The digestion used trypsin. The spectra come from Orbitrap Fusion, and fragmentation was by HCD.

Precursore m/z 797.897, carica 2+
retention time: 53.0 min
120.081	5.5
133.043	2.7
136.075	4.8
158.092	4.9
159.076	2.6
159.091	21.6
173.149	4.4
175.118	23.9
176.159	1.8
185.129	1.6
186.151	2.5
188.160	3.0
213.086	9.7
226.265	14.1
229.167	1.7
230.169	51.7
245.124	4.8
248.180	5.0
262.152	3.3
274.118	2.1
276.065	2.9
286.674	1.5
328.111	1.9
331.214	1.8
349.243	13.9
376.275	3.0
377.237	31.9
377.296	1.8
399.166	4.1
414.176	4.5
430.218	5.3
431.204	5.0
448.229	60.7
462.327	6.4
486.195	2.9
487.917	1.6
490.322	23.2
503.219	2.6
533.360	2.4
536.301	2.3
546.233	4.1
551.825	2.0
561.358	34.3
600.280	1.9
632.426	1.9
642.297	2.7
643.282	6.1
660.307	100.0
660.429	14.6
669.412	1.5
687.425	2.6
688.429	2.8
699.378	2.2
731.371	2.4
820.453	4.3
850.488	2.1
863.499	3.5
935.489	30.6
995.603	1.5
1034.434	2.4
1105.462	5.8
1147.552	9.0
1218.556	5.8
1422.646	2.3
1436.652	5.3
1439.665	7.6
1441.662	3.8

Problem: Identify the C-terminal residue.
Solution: It is arginine (R).

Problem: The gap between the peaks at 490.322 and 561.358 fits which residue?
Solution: Measured gap 71.036 versus residue mass 71.037: a match to alanine (A).

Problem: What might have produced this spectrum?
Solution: (tmt)-FLAVC(cam)DPDWSR
Assignment confidence: firm, 99%

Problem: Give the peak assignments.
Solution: {"F immonium": 120.081, "C(cam) immonium": 133.043, "y1-NH3": 158.092, "W immonium": 159.091, "y1": 175.118, "LA internal": 185.129, "DP internal": 213.086, "whole tag": 230.169, "y2-NH3": 245.124, "y2": 262.152, "WS internal": 274.118, "C(cam)D internal": 276.065, "DPD internal": 328.111, "a1": 349.243, "b1": 377.237, "PDW internal": 399.166, "y3-H2O": 430.218, "y3-NH3": 431.204, "y3": 448.229, "a2": 462.327, "PDWS internal": 486.195, "b2": 490.322, "a3": 533.360, "y4-NH3": 546.233, "b3": 561.358, "y5-H2O": 642.297, "y5-NH3": 643.282, "y5": 660.307, "b4": 660.429, "b5": 820.453, "b6": 935.489, "y8": 1034.434, "y9": 1105.462, "b8": 1147.552, "y10": 1218.556}

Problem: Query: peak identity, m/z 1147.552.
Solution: Peak m/z 1147.552 -> b8: the first 8 residues (FLAVCDPD), charge 1+.